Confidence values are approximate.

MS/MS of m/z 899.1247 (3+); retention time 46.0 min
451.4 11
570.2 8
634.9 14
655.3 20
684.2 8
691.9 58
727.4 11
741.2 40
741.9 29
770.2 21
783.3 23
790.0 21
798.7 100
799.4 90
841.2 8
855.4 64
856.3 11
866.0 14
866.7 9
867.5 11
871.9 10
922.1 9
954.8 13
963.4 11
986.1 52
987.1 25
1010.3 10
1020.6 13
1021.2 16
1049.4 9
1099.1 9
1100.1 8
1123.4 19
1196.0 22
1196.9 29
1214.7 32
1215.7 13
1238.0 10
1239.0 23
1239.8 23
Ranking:
  (itraq8)-LEHVVQEENVDISEDGM(ox)K(itraq8)	confident
Modifications: an iTRAQ 8-plex tag on the N-terminus, oxidation on M17 and an iTRAQ 8-plex tag on K18
Monoisotopic mass: 2694.3632 Da
Precursor error: -4.0 ppm
Matched intensity: 60%
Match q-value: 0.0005
Precursor neutral mass: 2694.352 Da
Order not fixed by the main ion series: L1-H3, V5-Q6, S13-E14
Annotated peaks:
451.4 11 y1
570.2 8 b7++
634.9 14 b8++
655.3 20 y3
684.2 8 b3
691.9 58 b9++
727.4 11 unknown
741.2 40 b10++
741.9 29 unknown
770.2 21 y4
783.3 23 b4
790.0 21 unknown
798.7 100 b11++
799.4 90 unknown
841.2 8 unknown
855.4 64 b12++
856.3 11 unknown
866.0 14 unknown
866.7 9 unknown
867.5 11 unknown
871.9 10 unknown
922.1 9 unknown
954.8 13 unknown
963.4 11 b14++
986.1 52 y6
987.1 25 y6 iso1
1010.3 10 b6
1020.6 13 unknown
1021.2 16 b15++
1049.4 9 b16++
1099.1 9 unknown
1100.1 8 unknown
1123.4 19 b17++
1196.0 22 unknown
1196.9 29 unknown
1214.7 32 y8
1215.7 13 y8 iso1
1238.0 10 unknown
1239.0 23 unknown
1239.8 23 unknown

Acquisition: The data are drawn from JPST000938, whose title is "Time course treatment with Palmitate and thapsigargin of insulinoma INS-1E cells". Sample organism: Rattus rattus. Conditions of this sample: material: INS-1E insulinoma cells; strain: INS-1E. Peptides were generated by digestion with trypsin. Instrument: LTQ Orbitrap Velos; fragmentation: CID. Fragment masses are of low resolution, good to about 0.5 m/z.